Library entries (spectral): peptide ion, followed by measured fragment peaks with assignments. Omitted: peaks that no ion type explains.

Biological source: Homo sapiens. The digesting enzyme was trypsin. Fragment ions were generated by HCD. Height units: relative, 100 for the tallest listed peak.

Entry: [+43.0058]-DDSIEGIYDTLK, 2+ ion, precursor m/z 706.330
BEGIN PEAKS
moz 102.06 height 4 id immonium E
moz 129.10 height 12 id y1-H2O+
moz 130.09 height 5 id y1-NH3+
moz 131.04 height 11 id a1+
moz 136.08 height 18 id immonium Y
moz 147.11 height 18 id y1+
moz 159.04 height 39 id b1+
moz 175.07 height 3 id DS-CO internal
moz 185.06 height 4 id DS-H2O internal
moz 187.07 height 4 id EG internal
moz 187.14 height 3 id TL-CO internal
moz 203.07 height 4 id DS internal
moz 215.14 height 5 id TL internal
moz 243.13 height 4 id IE internal
moz 260.20 height 11 id y2+
moz 274.07 height 29 id b2+
moz 300.15 height 4 id IEG internal
moz 333.10 height 17 id a3+
moz 343.09 height 100 id b3-H2O+
moz 361.10 height 52 id b3+
moz 361.24 height 18 id y3+
moz 380.14 height 5 id YDT internal
moz 456.17 height 29 id b4-H2O+
moz 474.18 height 11 id b4+
moz 476.27 height 12 id y4+
moz 603.22 height 4 id b5+
moz 639.34 height 35 id y5+
moz 660.25 height 5 id b6+
moz 752.42 height 6 id y6+
moz 809.44 height 51 id y7+
moz 920.47 height 20 id y8-H2O+
moz 938.48 height 88 id y8+
moz 1051.56 height 15 id y9+
END PEAKS
Confidence: high, 99%

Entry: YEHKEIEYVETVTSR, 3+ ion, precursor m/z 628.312
BEGIN PEAKS
moz 102.06 height 14 id immonium E
moz 110.07 height 22 id immonium H
moz 136.08 height 73 id immonium Y
moz 173.13 height 6 id TV-CO internal
moz 175.12 height 26 id y1+
moz 201.12 height 12 id TV internal
moz 215.14 height 20 id EI-CO internal
moz 229.12 height 9 id VE internal
moz 243.13 height 8 id EI internal
moz 262.15 height 7 id y2+
moz 265.12 height 17 id a2+
moz 266.16 height 7 id HK internal
moz 293.11 height 10 id b2+
moz 363.20 height 32 id y3+
moz 400.70 height 6 id b6++
moz 430.17 height 9 id b3+
moz 462.27 height 26 id y4+
moz 465.22 height 8 id b7++
moz 524.25 height 7 id EHKE internal
moz 546.75 height 19 id b8++
moz 558.27 height 11 id b4+
moz 563.32 height 69 id y5+
moz 669.30 height 7 id b5-H2O+
moz 674.35 height 18 id y6-H2O+
moz 687.31 height 10 id b5+
moz 692.36 height 100 id y6+
moz 791.43 height 30 id y7+
moz 800.39 height 11 id b6+
moz 929.44 height 17 id b7+
moz 954.49 height 15 id y8+
moz 1066.50 height 10 id y9-NH3+
moz 1092.50 height 15 id b8+
END PEAKS
Confidence: high, 99%